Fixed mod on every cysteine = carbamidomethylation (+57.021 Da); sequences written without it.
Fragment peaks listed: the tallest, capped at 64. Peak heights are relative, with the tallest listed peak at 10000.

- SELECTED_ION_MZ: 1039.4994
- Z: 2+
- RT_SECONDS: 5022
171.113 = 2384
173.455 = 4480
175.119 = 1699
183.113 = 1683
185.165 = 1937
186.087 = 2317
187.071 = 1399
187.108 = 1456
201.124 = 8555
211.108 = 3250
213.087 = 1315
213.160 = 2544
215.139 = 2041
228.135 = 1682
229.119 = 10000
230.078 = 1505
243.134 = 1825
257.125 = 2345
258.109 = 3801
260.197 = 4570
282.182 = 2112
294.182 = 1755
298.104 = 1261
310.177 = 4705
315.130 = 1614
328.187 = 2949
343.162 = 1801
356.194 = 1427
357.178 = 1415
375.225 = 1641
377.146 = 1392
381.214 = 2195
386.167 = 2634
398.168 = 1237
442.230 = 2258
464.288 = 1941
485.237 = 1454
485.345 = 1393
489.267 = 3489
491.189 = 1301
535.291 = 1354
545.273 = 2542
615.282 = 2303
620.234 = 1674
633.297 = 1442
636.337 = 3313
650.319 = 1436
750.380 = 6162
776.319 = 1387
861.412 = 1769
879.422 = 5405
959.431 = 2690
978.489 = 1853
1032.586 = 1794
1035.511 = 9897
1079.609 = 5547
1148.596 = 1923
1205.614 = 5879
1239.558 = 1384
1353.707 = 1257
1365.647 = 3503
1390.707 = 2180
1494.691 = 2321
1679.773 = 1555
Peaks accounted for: {"260.197": "y2 +IK", "375.225": "y3 +D", "489.267": "y4 +N", "636.337": "y5 +F", "750.380": "y6 +N", "879.422": "y7 +E", "978.489": "y8 +V", "1035.511": "y9 +G", "1148.596": "y10 +L", "1205.614": "y11 +G", "1365.647": "y12 +C", "1494.691": "y13 +E", "1679.773": "y15 +GQ", "229.119": "b2 +EV", "328.187": "b3 +V", "861.412": "y7-H2O", "211.108": "b2-H2O", "310.177": "b3-H2O", "381.214": "b4-H2O", "201.124": "a2", "171.113": "internal VA", "186.087": "internal GQ", "228.135": "internal VAG", "230.078": "internal ND", "257.125": "internal AGQ", "258.109": "internal QE", "315.130": "internal GQE", "343.162": "internal VEN", "356.194": "internal VAGQ", "377.146": "internal FND", "386.167": "internal AGQE", "491.189": "internal NFND"}
ID: EVVAGQECGLGVENFNDIK (confident)
Chemical formula: C88H140N24O32S
Monoisotopic mass: 2076.9786 Da
Precursor mass error: +2.7 ppm
Matched intensity: 64%
Protein: Translation initiation factor IF-2 (infB, Q8R5Z1)
Position in protein: 701-719
Precursor neutral mass: 2076.984 Da
Residues whose order the peaks leave open: E1-V2, G5-Q6, I18-K19

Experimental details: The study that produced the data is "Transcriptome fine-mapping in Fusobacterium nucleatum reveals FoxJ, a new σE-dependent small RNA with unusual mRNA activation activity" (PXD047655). The sample analysed here came from Fusobacterium nucleatum subsp. nucleatum ATCC 23726. Recorded for this sample: strain: ATCC 23726; material: cells; genome: NZ_CP028109.1. Enzyme: trypsin. Instrument: Orbitrap Fusion (fragmentation by HCD).